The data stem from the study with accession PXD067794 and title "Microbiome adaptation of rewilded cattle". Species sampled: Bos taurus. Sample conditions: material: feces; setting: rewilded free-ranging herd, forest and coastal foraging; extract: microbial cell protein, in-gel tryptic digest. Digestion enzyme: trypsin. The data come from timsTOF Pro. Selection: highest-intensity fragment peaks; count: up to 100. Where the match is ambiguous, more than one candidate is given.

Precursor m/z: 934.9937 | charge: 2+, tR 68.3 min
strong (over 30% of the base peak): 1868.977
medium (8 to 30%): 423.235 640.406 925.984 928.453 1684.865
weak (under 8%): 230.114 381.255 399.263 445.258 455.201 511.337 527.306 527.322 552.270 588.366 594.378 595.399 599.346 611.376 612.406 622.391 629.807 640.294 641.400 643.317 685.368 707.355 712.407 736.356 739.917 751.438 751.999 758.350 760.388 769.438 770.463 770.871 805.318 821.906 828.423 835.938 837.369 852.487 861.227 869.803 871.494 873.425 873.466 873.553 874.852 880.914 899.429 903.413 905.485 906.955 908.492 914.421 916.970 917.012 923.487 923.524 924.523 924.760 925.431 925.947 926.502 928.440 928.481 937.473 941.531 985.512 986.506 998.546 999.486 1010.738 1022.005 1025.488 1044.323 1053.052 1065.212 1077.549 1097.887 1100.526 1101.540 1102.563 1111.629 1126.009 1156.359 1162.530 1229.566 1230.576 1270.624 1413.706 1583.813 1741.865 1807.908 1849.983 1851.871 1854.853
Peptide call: LATLGALETAGIDGYTFR
ID confidence: 99%
PTMs: none
Elemental formula: C84H133N21O27
Calculated mass: 1867.9680 Da
Precursor error: +2.6 ppm
Explained intensity: 62%
Protein: Ectonucleoside triphosphate diphosphohydrolase 5 (ENTPD5, E1BPW0)
Residues: 255-272
Order taken from the database: L1-A2, G14-Y15, T16-R18
Identified fragments: 423.235 = y3; 643.317 = y5; 758.350 = y6; 928.453 = y8; 999.486 = y9; 1100.526 = y10; 1229.566 = y11; 1413.706 = y13; 707.355 = y13^2; 1583.813 = y15; 1684.865 = y16; 399.263 = b4; 527.322 = b6; 640.406 = b7; 769.438 = b8; 941.531 = b10; 998.546 = b11; 1111.629 = b12; 381.255 = b4-H2O; 622.391 = b7-H2O; 751.438 = b8-H2O; 852.487 = b9-H2O; 923.524 = b10-H2O; 612.406 = a7; 925.984 = parent-H2O^2; 1868.977 = parent; 230.114 = int(TAG); 1230.576 = y11 13C